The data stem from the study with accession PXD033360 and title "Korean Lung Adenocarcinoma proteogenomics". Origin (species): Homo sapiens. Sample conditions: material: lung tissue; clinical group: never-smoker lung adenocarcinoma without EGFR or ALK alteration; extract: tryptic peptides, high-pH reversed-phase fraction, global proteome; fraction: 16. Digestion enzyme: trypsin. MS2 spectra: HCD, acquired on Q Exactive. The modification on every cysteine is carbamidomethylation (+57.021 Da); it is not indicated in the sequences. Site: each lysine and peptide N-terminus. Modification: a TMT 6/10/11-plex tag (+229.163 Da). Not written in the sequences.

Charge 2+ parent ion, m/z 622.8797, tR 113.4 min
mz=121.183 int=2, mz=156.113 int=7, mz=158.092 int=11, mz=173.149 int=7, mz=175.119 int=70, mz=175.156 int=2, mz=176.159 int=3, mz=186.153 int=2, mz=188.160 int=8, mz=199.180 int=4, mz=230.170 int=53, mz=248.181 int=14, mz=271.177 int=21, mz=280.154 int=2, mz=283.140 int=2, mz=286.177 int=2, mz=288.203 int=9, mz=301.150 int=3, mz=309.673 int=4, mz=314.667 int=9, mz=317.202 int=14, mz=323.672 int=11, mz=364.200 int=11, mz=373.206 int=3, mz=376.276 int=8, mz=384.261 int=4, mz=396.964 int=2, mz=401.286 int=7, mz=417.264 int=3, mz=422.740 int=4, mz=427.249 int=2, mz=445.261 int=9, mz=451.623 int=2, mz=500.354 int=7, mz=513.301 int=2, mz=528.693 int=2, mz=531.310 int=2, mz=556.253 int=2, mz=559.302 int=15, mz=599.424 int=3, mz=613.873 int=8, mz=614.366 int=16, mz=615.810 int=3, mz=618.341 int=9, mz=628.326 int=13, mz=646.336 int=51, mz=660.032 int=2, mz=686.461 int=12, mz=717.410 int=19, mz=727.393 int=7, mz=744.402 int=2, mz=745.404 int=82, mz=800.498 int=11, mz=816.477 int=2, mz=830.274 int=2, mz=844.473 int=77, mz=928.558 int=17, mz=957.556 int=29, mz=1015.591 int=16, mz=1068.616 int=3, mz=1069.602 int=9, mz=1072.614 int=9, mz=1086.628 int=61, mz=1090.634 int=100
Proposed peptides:
1. SQNSVVIIR (99%)
PTMs: only the fixed ones
Precursor error: -0.2 ppm
Explained intensity: 65%
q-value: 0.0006
Neutral mass: 1243.745 Da
Peptide ends: one end was not made by the enzyme
Order not fixed by the main ion series: none
Identified fragments:
mz=121.183 int=2 <n/a>, mz=156.113 int=7 <n/a>, mz=158.092 int=11 <y1-NH3>, mz=173.149 int=7 <n/a>, mz=175.119 int=70 <y1>, mz=175.156 int=2 <n/a>, mz=176.159 int=3 <n/a>, mz=186.153 int=2 <n/a>, mz=188.160 int=8 <n/a>, mz=199.180 int=4 <n/a>, mz=230.170 int=53 <intact tag>, mz=248.181 int=14 <n/a>, mz=271.177 int=21 <y2-NH3>, mz=280.154 int=2 <n/a>, mz=283.140 int=2 <int(NSV-H2O)>, mz=286.177 int=2 <int(SVV)>, mz=288.203 int=9 <y2>, mz=301.150 int=3 <int(NSV)>, mz=309.673 int=4 <n/a>, mz=314.667 int=9 <n/a>, mz=317.202 int=14 <b1>, mz=323.672 int=11 <n/a>, mz=364.200 int=11 <n/a>, mz=373.206 int=3 <n/a>, mz=376.276 int=8 <n/a>, mz=384.261 int=4 <y3-NH3>, mz=396.964 int=2 <n/a>, mz=401.286 int=7 <y3>, mz=417.264 int=3 <a2>, mz=422.740 int=4 <n/a>, mz=427.249 int=2 <b2-H2O>, mz=445.261 int=9 <b2>, mz=451.623 int=2 <n/a>, mz=500.354 int=7 <y4>, mz=513.301 int=2 <n/a>, mz=528.693 int=2 <n/a>, mz=531.310 int=2 <a3>, mz=556.253 int=2 <n/a>, mz=559.302 int=15 <b3>, mz=599.424 int=3 <y5>, mz=613.873 int=8 <parent-H2O 2+>, mz=614.366 int=16 <parent-NH3 2+>, mz=615.810 int=3 <n/a>, mz=618.341 int=9 <a4>, mz=628.326 int=13 <b4-H2O>, mz=646.336 int=51 <b4>, mz=660.032 int=2 <n/a>, mz=686.461 int=12 <y6>, mz=717.410 int=19 <a5>, mz=727.393 int=7 <b5-H2O>, mz=744.402 int=2 <n/a>, mz=745.404 int=82 <b5>, mz=800.498 int=11 <y7>, mz=816.477 int=2 <a6>, mz=830.274 int=2 <n/a>, mz=844.473 int=77 <b6>, mz=928.558 int=17 <y8>, mz=957.556 int=29 <b7>, mz=1015.591 int=16 <n/a>, mz=1068.616 int=3 <n/a>, mz=1069.602 int=9 <n/a>, mz=1072.614 int=9 <n/a>, mz=1086.628 int=61 <n/a>, mz=1090.634 int=100 <n/a>